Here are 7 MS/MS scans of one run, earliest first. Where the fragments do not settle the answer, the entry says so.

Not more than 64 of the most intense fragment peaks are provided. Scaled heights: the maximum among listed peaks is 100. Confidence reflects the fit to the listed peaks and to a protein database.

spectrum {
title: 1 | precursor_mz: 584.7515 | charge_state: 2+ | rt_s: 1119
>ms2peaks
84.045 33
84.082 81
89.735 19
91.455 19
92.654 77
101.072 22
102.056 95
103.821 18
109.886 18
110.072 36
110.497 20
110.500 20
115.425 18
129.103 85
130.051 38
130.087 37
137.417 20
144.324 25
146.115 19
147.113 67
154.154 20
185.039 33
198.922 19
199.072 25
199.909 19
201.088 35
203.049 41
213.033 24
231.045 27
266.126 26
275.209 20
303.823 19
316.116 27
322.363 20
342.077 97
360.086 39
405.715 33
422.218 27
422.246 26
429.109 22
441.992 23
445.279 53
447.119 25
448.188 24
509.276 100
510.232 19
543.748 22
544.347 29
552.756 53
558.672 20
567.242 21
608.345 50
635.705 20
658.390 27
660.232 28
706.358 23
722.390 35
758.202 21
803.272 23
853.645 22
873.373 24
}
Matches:
1) C[+39.9949]SESNVSM[+15.9949]KK [75%]
2) none of these [25%]
Precursor neutral mass: 1167.488 Da
Ion assignments: imm(E-H2O) at 84.045 | imm(K-NH3) at 84.082 | imm(E) at 102.056 | y1-H2O at 129.103 | y1-NH3 at 130.087 | y1 at 147.113 | a2 at 203.049 | b2-H2O at 213.033 | b2 at 231.045 | y2 at 275.209 | b3-H2O at 342.077 | b3 at 360.086 | y3 at 422.246 | b4-H2O at 429.109 | y4-CH4SO at 445.279 | b4 at 447.119 | int NVSM[+15.9949] at 448.188 | y4 at 509.276 | y5-CH4SO at 544.347 | prec-CH4SO++ at 552.756 | y5 at 608.345 | y6-CH4SO at 658.390 | b6 at 660.232 | y6 at 722.390

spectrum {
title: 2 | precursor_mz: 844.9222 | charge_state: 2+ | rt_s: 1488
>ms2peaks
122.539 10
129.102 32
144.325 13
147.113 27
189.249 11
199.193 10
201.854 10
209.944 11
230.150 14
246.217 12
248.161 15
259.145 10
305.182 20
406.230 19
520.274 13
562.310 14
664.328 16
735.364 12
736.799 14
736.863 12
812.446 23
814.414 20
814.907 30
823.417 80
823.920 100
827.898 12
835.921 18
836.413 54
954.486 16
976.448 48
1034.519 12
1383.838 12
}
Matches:
1) RGYARSVYAGSGGTGTK with an M+1 precursor [90%]
Share of listed intensity explained: 26%
Backbone bonds with an ion: 7 of 16
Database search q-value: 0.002
Source protein: Keratin 15 (krt94, A0A671TYG0)
Precursor neutral mass: 1687.830 Da (M+1 peak)
Ion assignments: y1-H2O at 129.102 | y1 at 147.113 | y2-H2O at 230.150 | y2 at 248.161 | y3 at 305.182 | y4 at 406.230 | y6 at 520.274 | y8 at 664.328 | y9 at 735.364 | prec-NH3++ at 835.921

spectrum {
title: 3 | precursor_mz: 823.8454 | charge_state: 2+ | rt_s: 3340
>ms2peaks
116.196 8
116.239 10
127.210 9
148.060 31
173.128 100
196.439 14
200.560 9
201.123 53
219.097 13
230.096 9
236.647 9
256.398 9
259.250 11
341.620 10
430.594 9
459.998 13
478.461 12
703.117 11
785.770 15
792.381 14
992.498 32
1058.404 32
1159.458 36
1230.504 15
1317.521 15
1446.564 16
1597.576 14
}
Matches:
1) TVESATGQAMETEAAE and a sodium ion in place of a proton (+21.982 Da), position not fixed by the fragments [40%]
2) none of these [60%]
Precursor neutral mass: 1645.676 Da
Ion assignments: y1 at 148.060 | a2 at 173.128 | b2 at 201.123 | y2 at 219.097 | y10 at 1058.404 | y11 at 1159.458 | y13 at 1317.521 | y14 at 1446.564

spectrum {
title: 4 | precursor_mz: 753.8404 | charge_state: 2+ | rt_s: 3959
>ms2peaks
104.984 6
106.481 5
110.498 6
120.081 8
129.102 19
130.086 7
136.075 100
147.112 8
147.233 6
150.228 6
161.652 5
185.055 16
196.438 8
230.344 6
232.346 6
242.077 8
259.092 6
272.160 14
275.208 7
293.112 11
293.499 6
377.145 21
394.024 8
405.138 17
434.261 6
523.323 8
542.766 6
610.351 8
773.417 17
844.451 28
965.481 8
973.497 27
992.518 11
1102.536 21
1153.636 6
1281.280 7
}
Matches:
1) SN[-17.0265]GYEEAYSTFKK [75%]
2) none of these [25%]
Precursor neutral mass: 1505.666 Da
Ion assignments: imm(F) at 120.081 | y1-H2O at 129.102 | y1-NH3 at 130.086 | imm(Y) at 136.075 | y1 at 147.112 | b2 at 185.055 | b3 at 242.077 | int EE at 259.092 | y2 at 275.208 | int YE at 293.112 | a4 at 377.145 | b4 at 405.138 | y4 at 523.323 | y9-H2O++ at 542.766 | y5 at 610.351 | y6 at 773.417 | y7 at 844.451 | y8 at 973.497 | y9 at 1102.536

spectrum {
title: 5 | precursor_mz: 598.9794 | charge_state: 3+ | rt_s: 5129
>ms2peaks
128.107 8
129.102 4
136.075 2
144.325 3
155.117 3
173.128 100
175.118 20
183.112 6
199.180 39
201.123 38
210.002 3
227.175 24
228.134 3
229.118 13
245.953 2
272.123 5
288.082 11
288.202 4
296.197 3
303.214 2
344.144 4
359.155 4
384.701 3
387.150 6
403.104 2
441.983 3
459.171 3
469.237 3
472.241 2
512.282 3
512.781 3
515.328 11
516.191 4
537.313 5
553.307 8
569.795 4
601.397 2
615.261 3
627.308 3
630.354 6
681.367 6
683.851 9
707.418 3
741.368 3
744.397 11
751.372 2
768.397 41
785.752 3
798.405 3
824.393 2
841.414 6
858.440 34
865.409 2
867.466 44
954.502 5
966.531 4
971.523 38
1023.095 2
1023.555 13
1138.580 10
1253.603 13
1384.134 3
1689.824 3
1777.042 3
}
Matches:
1) SILDLDDGVVSQSYKR [75%]
2) none of these [25%]
Precursor neutral mass: 1793.916 Da
Ion assignments: imm(Y) at 136.075 | a2 at 173.128 | y1 at 175.118 | b2-H2O at 183.112 | int IL-CO at 199.180 | b2 at 201.123 | int IL at 227.175 | int LD at 229.118 | int DGV at 272.123 | int DDG at 288.082 | b3-H2O at 296.197 | y2 at 303.214 | int DLD at 344.144 | y6++ at 384.701 | int DDGV at 387.150 | int DLDD at 459.171 | y9++ at 512.282 | y9++ 13C at 512.781 | y4 at 553.307 | y10++ at 569.795 | y11++ at 627.308 | y5 at 681.367 | y12++ at 683.851 | y13++ at 741.368 | y6-NH3 at 751.372 | y6 at 768.397 | y7 at 867.466 | y8 at 966.531 | y9 at 1023.555 | y10 at 1138.580 | y11 at 1253.603

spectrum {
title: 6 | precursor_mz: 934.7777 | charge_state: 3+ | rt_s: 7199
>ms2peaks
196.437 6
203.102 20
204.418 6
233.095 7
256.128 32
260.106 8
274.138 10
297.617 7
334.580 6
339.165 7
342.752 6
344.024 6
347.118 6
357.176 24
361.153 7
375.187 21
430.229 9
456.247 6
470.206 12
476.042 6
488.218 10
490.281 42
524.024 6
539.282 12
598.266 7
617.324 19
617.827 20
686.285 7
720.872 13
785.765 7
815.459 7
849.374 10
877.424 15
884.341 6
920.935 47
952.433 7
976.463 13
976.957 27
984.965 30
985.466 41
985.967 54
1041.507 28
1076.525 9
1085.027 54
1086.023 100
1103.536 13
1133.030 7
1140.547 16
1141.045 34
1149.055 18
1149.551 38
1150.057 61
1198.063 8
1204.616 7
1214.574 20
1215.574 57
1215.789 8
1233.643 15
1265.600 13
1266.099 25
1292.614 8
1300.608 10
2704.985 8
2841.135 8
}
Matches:
1) TTATMQSIQSQYNDIVMERDALMR [40%]
2) none of these [60%]
Precursor neutral mass: 2801.311 Da
Ion assignments: b2 at 203.102 | b3-H2O at 256.128 | b3 at 274.138 | b4-H2O at 357.176 | int TMQ at 361.153 | b4 at 375.187 | b5-H2O at 488.218 | y4 at 490.281 | y10++ at 617.324 | y10++ 13C at 617.827 | y14++ at 877.424 | y15++ at 920.935 | y16-NH3++ at 976.463 | y16-NH3++ 13C at 976.957 | y16++ at 984.965 | y16++ 13C at 985.466 | y16++ 13C2 at 985.967 | y17++ at 1041.507 | y18++ at 1085.027 | y9-NH3 at 1103.536 | y19-NH3++ at 1140.547 | y19-NH3++ 13C at 1141.045 | y19++ at 1149.055 | y19++ 13C at 1149.551 | y19++ 13C2 at 1150.057 | y20++ at 1214.574 | y10 at 1233.643 | y22++ at 1300.608

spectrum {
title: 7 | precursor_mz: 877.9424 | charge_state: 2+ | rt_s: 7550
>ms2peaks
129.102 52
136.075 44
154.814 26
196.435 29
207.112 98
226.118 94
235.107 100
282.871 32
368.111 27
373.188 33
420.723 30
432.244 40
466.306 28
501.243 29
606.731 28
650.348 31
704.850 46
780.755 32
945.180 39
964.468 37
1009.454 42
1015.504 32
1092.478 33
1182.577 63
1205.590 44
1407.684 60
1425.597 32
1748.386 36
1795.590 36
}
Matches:
1) SFIPQFQEGAFAN[+0.9840]GKL [75%]
2) none of these [25%]
Precursor neutral mass: 1753.870 Da
Ion assignments: a2 at 207.112 | b2 at 235.107 | int PQF at 373.188 | y4 at 432.244 | int PQFQ at 501.243 | y6 at 650.348 | y11 at 1182.577 | y13 at 1407.684

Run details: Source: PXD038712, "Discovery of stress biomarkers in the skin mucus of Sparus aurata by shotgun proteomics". The sample was taken from Sparus aurata. Sample details: material: skin mucus; treatment: hypoxia. Digestion of the proteins employed trypsin. The mass spectrometer used for acquisition was Q Exactive.